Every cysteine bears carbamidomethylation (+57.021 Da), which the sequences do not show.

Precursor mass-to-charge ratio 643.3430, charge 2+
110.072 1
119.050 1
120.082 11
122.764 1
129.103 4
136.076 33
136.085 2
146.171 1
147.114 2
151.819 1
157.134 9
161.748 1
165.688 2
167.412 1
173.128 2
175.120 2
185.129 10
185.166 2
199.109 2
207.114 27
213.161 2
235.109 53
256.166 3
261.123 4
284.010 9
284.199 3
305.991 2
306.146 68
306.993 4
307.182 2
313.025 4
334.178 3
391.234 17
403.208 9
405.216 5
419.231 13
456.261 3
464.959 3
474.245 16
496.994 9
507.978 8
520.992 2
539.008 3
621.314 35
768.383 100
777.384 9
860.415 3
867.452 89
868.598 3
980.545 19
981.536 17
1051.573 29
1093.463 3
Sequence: YAAIVFFANNR (confidence 99%)
Modifications: none
Theoretical neutral mass: 1284.6615 Da
Source protein: Acidic fibroblast growth factor intracellular-binding protein (FIBP, O43427)
Species: Homo sapiens
Interpreted peaks: 175.120 (y1); 403.208 (y3); 474.245 (y4); 621.314 (y5); 768.383 (y6); 867.452 (y7); 980.545 (y8); 1051.573 (y9); 235.109 (b2); 306.146 (b3); 419.231 (b4); 207.114 (a2); 391.234 (a4); 157.134 (int. AI-CO); 185.129 (int. AI); 185.166 (int. IV-CO); 213.161 (int. IV); 256.166 (int. AAI); 284.199 (int. AIV); 120.082 (immonium F); 136.076 (immonium Y)

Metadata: Sample origin: Homo sapiens. Ions fragmented via HCD.